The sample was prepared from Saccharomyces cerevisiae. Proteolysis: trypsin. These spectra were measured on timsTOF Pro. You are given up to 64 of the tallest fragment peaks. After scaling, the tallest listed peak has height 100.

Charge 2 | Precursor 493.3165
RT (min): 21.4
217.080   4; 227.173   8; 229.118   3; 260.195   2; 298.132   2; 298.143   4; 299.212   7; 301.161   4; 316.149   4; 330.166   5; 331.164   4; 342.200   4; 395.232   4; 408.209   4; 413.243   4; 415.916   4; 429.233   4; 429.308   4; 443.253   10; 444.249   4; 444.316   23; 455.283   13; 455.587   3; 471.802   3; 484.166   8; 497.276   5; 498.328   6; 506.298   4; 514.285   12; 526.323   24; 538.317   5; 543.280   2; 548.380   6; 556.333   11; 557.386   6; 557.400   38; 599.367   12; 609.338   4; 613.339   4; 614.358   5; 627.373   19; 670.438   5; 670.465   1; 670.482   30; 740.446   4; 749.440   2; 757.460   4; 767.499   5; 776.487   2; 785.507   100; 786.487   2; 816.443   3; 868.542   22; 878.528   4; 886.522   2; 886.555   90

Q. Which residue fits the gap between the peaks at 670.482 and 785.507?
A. A difference of 115.025 is observed; it matches aspartate (D), residue mass 115.027.

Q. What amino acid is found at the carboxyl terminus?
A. Lysine [K].

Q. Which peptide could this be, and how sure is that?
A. VTDLLLALK, 99%

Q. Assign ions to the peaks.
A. 217.08 (TD internal), 227.17 (LL internal), 229.12 (DL internal), 260.20 (y2), 316.15 (b3), 330.17 (TDL internal), 342.20 (DLL internal), 429.23 (b4), 444.32 (y4), 455.28 (DLLL internal), 557.40 (y5), 670.48 (y6), 767.50 (y7-18), 785.51 (y7), 868.54 (y8-18), 886.56 (y8)

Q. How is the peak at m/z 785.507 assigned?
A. You are looking at y7 at m/z 785.507, which corresponds to the last 7 residues (DLLLALK), charge 1+.

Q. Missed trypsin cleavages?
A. No.

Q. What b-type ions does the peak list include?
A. b3 and b4.